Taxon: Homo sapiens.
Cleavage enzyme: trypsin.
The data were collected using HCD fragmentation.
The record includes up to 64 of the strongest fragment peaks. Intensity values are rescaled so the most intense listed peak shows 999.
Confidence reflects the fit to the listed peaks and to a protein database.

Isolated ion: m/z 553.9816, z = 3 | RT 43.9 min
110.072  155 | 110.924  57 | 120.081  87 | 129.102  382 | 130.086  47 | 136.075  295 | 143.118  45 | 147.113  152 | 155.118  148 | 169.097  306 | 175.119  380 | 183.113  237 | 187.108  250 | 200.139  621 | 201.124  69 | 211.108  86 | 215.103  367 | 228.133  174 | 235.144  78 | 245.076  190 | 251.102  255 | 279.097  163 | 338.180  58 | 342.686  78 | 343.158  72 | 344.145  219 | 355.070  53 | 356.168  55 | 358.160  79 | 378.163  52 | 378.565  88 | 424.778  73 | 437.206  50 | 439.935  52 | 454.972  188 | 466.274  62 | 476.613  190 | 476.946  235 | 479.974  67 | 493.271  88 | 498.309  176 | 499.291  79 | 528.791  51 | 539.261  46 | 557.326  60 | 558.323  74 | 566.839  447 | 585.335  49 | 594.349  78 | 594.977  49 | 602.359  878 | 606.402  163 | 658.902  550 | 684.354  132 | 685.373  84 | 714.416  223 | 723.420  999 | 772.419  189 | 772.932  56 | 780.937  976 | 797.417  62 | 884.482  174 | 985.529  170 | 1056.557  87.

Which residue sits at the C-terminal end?
Arginine, R.

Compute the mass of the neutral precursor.
Subtract 1.00728 from the m/z and multiply the result by 3: 1658.923 Da.

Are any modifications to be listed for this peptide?
No, there is none to report.

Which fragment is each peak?
imm(H) (110.072), imm(F) (120.081), imm(Y) (136.075), y1 (175.119), a2 (187.108), b2 (215.103), int(DE) (245.076), y2 (338.180), b3 (344.145), int(DEL) (358.160), y6++ (424.778), y3 (466.274), y7++ (498.309), y8-NH3++ (558.323), y8++ (566.839), y9++ (602.359), y10++ (658.902), y11-H2O++ (714.416), y11++ (723.420), y12-NH3++ (772.419), y12++ (780.937)

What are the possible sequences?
{"VDELAHFLLRKYR": "99%"}

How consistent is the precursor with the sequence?
m/z calculated: 553.9825. Resulting error: -1.6 ppm.

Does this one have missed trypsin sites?
Missed cleavage count: 2; located after R10 and K11.

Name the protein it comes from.
Melanoma-associated antigen 4 (MAGEA4, P43358), residues 114 to 126.